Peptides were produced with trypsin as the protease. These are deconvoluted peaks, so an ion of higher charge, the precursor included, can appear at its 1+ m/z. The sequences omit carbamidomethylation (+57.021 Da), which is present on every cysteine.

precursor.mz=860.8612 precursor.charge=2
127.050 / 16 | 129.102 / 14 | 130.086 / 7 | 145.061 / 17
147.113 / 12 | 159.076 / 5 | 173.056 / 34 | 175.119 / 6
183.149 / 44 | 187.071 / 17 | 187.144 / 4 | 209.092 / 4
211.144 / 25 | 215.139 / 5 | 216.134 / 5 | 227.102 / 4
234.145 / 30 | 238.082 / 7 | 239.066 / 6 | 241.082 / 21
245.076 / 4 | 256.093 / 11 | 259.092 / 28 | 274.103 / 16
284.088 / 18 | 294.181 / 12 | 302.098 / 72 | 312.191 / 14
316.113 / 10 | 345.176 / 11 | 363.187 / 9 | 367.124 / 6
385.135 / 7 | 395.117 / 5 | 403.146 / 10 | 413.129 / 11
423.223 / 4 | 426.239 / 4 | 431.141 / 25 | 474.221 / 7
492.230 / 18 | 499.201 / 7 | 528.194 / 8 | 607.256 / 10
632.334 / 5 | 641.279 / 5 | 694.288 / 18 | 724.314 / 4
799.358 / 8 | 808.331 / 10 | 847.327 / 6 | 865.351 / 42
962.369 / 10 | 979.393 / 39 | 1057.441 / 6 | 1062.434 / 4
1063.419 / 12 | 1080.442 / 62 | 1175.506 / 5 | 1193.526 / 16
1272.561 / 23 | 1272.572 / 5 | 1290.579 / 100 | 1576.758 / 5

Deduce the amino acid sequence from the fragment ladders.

The neutral mass of the precursor (m/z 860.8612, 2+) is 1719.708 Da.

The y series goes from the C-terminus, and its starting value is water plus a proton (19.018):
y1 147.113: +128.095 = K
y2 234.145: +87.032 = S
y3 363.187: +129.042 = E
y4 492.230: +129.043 = E
y5 607.256: +115.026 = D
y6 694.288: +87.032 = S
y7 808.331: +114.043 = N
y8 865.351: +57.020 = G
y9 979.393: +114.042 = N
y10 1080.442: +101.049 = T
y11 1193.526: +113.084 = L/I
y12 1290.579: +97.053 = P
Difference between MH+ and the last y ion: 430.14 = an unassigned stretch

b series, N-terminal end first, starting from the mass of a proton (1.007):
b2 173.056: +172.049 = a gap (could be D + G, in either order)
b3 302.098: +129.042 = E
b4 431.141: +129.043 = E
b5 528.194: +97.053 = P
b6 641.279: +113.085 = L/I

The steps fix <172.049>EEPLTNGNSDEESK, where a mass stands for residues that they leave open. L stands for leucine or isoleucine, which have the same mass.

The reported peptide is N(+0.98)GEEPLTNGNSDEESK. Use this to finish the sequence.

- N(+0.98)G: calculated 172.048, observed 172.049
The peptide's calculated mass is 1719.707 Da.

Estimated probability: 99%
Peak labels: 129.102 y1-H2O, 130.086 y1-NH3, 145.061 a2, 147.113 y1, 159.076 internal GE-CO, 173.056 b2, 183.149 internal PL-CO, 187.071 internal GE, 187.144 internal LT-CO, 209.092 internal EP-H2O, 211.144 internal PL, 215.139 internal LT, 216.134 y2-H2O, 227.102 internal EP, 234.145 y2, 241.082 internal EE-H2O, 245.076 internal DE, 259.092 internal EE, 274.103 a3, 284.088 b3-H2O, 294.181 internal PLT-H2O, 302.098 b3, 312.191 internal PLT, 316.113 internal GEE, 345.176 y3-H2O, 363.187 y3, 403.146 a4, 413.129 b4-H2O, 431.141 b4, 474.221 y4-H2O, 492.230 y4, 528.194 b5, 607.256 y5, 641.279 b6, 694.288 y6, 724.314 b7-H2O, 808.331 y7, 865.351 y8, 962.369 y9-NH3, 979.393 y9, 1062.434 y10-H2O, 1063.419 y10-NH3, 1080.442 y10, 1175.506 y11-H2O, 1193.526 y11, 1272.572 y12-H2O, 1290.579 y12